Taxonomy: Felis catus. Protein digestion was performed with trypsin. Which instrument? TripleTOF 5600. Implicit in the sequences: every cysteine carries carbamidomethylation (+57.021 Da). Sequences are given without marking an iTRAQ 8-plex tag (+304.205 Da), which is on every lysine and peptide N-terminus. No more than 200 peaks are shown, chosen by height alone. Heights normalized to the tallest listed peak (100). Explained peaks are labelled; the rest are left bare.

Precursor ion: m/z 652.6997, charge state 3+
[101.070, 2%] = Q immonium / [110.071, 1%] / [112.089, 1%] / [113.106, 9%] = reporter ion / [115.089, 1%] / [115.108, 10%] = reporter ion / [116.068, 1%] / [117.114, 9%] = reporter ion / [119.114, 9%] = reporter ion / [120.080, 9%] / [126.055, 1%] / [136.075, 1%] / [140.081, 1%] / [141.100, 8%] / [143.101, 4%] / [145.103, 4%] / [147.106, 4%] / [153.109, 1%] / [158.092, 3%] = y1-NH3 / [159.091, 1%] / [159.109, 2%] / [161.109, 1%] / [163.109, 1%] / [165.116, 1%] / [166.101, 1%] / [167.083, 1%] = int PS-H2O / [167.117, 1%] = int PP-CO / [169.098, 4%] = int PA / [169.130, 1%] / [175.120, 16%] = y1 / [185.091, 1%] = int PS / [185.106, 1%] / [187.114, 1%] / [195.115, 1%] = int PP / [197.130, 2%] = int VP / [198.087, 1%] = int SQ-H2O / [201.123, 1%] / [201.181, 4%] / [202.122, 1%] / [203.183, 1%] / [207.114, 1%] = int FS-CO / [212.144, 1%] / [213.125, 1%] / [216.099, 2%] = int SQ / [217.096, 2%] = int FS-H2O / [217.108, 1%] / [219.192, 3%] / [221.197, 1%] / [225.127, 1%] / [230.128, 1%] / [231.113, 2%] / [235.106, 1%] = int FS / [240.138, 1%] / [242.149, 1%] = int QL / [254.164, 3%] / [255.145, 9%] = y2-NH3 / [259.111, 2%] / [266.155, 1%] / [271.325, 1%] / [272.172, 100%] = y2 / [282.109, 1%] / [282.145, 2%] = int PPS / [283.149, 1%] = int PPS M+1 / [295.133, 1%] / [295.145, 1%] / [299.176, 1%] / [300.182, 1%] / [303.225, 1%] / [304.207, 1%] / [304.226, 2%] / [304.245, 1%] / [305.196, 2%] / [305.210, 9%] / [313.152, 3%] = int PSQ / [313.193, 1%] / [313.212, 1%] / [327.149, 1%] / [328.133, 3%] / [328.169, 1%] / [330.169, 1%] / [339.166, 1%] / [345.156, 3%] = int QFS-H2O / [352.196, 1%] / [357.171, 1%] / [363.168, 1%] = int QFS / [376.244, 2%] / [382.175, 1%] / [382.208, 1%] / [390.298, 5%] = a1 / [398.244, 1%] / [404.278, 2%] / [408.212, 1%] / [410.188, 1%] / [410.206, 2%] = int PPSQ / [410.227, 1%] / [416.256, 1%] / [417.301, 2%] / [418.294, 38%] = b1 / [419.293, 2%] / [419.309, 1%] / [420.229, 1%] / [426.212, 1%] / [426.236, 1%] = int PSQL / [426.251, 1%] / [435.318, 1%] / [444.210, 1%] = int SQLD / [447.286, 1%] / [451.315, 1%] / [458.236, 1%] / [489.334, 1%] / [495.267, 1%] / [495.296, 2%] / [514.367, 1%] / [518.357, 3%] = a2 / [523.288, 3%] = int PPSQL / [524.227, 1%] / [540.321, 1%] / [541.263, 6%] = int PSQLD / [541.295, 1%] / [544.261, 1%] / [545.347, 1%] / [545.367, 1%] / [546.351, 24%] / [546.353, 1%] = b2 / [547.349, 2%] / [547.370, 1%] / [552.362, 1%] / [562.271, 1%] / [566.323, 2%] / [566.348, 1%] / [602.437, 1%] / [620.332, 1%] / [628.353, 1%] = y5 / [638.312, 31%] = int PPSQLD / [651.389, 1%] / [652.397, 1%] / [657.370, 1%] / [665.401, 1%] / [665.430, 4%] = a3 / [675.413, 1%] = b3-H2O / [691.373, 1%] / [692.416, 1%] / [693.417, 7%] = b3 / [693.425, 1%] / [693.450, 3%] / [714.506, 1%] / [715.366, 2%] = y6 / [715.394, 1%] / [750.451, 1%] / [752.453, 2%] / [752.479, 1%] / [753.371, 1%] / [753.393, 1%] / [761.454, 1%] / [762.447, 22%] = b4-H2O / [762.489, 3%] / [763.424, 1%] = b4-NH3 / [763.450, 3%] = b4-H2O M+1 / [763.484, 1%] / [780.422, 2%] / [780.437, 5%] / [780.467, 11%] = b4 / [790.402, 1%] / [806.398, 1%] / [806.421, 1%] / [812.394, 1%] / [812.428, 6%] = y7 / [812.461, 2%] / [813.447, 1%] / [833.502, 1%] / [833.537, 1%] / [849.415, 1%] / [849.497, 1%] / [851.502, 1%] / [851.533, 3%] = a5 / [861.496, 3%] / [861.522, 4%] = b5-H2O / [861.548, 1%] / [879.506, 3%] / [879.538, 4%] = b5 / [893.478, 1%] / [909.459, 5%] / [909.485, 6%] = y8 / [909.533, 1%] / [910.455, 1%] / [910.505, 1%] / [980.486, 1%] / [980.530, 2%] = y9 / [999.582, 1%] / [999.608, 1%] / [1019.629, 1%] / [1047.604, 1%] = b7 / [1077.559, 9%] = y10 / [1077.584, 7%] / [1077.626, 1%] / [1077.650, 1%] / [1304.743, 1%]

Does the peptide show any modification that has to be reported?
No modifications to list.

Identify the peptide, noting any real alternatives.
IQFSVPAPPSQLDPR
Certainty: secure

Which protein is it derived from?
Protein phosphatase 1 regulatory subunit 1B (PPP1R1B, A0ABI7ZN14), residues 9 to 23.